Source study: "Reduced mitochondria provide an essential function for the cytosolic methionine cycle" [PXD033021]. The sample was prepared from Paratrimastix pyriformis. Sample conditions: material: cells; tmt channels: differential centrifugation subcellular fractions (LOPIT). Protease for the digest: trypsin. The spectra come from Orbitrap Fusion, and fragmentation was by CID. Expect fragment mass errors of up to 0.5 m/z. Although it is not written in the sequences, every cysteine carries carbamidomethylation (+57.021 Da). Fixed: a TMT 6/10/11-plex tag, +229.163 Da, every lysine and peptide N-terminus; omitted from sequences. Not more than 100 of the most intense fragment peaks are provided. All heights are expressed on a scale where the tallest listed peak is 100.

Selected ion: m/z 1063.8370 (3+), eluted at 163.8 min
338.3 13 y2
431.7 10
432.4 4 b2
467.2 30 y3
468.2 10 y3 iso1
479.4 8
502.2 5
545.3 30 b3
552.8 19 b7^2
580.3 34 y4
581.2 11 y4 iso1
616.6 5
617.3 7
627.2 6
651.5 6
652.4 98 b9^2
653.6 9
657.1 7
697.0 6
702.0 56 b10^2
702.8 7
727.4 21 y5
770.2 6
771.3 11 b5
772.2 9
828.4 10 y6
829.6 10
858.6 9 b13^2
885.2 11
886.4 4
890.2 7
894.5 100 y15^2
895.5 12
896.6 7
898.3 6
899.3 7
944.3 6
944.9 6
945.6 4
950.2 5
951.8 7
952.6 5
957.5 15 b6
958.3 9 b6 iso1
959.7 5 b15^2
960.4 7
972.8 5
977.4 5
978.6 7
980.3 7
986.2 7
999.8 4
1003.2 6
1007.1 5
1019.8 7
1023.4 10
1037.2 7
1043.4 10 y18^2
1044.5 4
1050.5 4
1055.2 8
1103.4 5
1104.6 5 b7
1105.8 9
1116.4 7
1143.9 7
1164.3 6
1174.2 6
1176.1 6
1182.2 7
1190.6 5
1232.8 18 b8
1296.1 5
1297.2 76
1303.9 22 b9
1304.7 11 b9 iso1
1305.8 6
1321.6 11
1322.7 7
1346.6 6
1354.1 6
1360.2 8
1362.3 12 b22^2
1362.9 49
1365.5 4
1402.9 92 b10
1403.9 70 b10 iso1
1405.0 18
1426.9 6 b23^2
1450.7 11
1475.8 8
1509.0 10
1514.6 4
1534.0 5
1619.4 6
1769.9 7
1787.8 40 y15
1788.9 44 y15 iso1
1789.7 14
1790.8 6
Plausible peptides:
1. MALPEWFQAVPSEDSEDEATFIEYR 0.99
Calculated mass: 3188.4851 Da
Mass error: +1.3 ppm
Matched intensity: 57%
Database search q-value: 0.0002
Taxon: Paratrimastix pyriformis
Order taken from the database: M1-A2, P4-E5, P11-E13, D14-S15, E16-A19, Y24-R25